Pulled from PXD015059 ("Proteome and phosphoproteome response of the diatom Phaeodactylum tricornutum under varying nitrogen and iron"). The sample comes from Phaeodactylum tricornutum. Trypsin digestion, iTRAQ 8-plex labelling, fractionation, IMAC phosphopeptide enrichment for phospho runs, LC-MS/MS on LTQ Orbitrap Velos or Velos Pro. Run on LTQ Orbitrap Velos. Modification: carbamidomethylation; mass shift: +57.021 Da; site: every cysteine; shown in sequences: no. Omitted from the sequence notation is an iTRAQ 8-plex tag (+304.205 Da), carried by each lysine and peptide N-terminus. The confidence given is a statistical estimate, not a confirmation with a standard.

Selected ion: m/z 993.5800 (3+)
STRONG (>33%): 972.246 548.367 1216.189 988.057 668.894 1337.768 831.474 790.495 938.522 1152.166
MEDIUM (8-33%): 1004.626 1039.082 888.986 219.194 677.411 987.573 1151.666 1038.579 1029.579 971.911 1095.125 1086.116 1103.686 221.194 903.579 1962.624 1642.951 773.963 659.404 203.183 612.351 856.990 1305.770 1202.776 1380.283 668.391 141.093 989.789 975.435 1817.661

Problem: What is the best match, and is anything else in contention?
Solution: GQM[Oxidation]GPKIPLDDVVTILEPK (95%); else GQMGP[Oxidation]KIPLDDVVTILEPK (5%)

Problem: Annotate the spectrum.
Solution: y(2) (548.367), b(6)++ (612.351), y(9)++ (659.404), b(7)++ (668.894), y(3) (677.411), b(9)++ (773.963), y(4) (790.495), b(10)++ (831.474), b(11)++ (888.986), y(5) (903.579), b(12)++ (938.522), parent-CH4SO+++ (972.246), parent-H2O+++ (987.573), b(13)++ (988.057), y(6) (1004.626), b(14)-H2O++ (1029.579), b(14)++ (1038.579), b(14)++ isotope (1039.082), b(15)-H2O++ (1086.116), b(15)++ (1095.125), y(7) (1103.686), b(16)++ (1151.666), b(16)++ isotope (1152.166), b(17)++ (1216.189), y(12) (1642.951)

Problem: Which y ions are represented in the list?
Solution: y2, y3, y4, y5, y6, y7, y9 and y12.

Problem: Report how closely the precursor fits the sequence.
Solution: By calculation the m/z is 993.5836, which means an error of -3.6 ppm.

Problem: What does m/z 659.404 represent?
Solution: m/z 659.404 is labelled y(9)++, which refers to the last 9 residues (DVVTILEPK), charge 2+.

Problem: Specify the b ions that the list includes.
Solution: b6, b7, b9, b10, b11, b12, b13, b14, b15, b16 and b17.